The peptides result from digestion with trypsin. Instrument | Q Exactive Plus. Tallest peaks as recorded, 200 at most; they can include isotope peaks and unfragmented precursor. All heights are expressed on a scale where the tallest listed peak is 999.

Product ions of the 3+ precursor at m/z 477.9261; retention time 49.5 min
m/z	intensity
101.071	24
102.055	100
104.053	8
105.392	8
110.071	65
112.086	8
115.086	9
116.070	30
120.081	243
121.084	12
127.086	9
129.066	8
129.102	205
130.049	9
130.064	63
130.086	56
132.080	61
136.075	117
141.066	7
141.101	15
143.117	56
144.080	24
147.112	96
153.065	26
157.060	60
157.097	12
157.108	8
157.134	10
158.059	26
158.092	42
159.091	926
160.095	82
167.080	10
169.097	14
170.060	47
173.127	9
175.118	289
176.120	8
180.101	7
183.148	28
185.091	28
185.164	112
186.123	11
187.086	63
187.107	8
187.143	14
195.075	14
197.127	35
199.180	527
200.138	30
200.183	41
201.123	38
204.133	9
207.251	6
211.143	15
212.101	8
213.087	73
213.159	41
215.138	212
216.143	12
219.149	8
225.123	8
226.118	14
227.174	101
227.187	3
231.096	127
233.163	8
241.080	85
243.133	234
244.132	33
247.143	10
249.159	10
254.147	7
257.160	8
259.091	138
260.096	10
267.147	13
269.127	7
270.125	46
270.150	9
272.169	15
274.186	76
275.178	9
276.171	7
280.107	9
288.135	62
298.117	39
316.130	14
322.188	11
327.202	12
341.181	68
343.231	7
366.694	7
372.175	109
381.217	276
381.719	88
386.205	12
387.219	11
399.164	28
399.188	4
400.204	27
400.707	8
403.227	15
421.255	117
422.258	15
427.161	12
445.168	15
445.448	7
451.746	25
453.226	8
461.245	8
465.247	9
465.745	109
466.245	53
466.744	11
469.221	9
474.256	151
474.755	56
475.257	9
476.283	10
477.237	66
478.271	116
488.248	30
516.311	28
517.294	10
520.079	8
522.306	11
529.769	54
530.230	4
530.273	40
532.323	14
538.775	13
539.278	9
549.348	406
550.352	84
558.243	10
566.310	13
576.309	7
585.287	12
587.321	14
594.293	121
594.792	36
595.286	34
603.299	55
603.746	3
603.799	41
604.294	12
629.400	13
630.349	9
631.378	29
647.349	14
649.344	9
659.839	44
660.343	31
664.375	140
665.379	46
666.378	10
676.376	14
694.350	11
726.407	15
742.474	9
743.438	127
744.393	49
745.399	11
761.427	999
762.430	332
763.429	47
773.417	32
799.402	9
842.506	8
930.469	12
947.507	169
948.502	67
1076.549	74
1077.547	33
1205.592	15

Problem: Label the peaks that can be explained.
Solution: 102.055 Imm-E; 112.086 Imm-R-NH3; 120.081 Imm-F; 121.084 Imm-F M+1; 157.108 y1-H2O; 158.092 y1-NH3; 159.091 Imm-W; 160.095 Imm-W M+1; 175.118 y1; 176.120 y1 M+1; 185.091 int. PD-CO; 199.180 a2; 200.183 a2 M+1; 213.087 int. PD; 215.138 int. LE-CO; 216.143 int. LE-CO M+1; 219.149 int. FV-CO; 225.123 int. LE-H2O; 227.174 b2; 231.096 int. EE-CO; 241.080 int. EE-H2O; 243.133 int. LE; 247.143 int. FV; 257.160 y2-NH3; 259.091 int. EE; 260.096 int. EE M+1; 274.186 y2; 275.178 y4 2+; 276.171 int. KF; 288.135 int. EW-CO; 298.117 int. EW-H2O; 316.130 int. EW; 341.181 int. PDK; 372.175 int. LEE; 381.217 y6 2+; 381.719 y6 2+ M+1; 399.164 int. WPD; 421.255 y3; 422.258 y3 M+1; 427.161 int. EEW-H2O; 445.168 int. EEW; 465.247 y7-H2O 2+; 465.745 y7-NH3 2+; 466.245 y7-NH3 2+ M+1; 466.744 y7-NH3 2+ M+2; 474.256 y7 2+; 474.755 y7 2+ M+1; 475.257 y7 2+ M+2; 488.248 int. PDKF; 529.769 y8-H2O 2+; 530.273 y8-H2O 2+ M+1; 532.323 y4-NH3; 538.775 y8 2+; 539.278 y8 2+ M+1; 549.348 y4; 550.352 y4 M+1; 587.321 int. PDKFV; 594.293 y9-H2O 2+; 594.792 y9-H2O 2+ M+1; 603.299 y9 2+; 603.799 y9 2+ M+1; 647.349 y5-NH3; 659.839 y10 2+; 660.343 y10 2+ M+1; 664.375 y5; 665.379 y5 M+1; 666.378 y5 M+2; 744.393 y6-NH3; 745.399 y6-NH3 M+1; 761.427 y6; 762.430 y6 M+1; 763.429 y6 M+2; 947.507 y7; 948.502 y7 M+1; 1076.549 y8; 1077.547 y8 M+1; 1205.592 y9

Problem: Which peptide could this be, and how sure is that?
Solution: LLEEWPDKFVR (confident)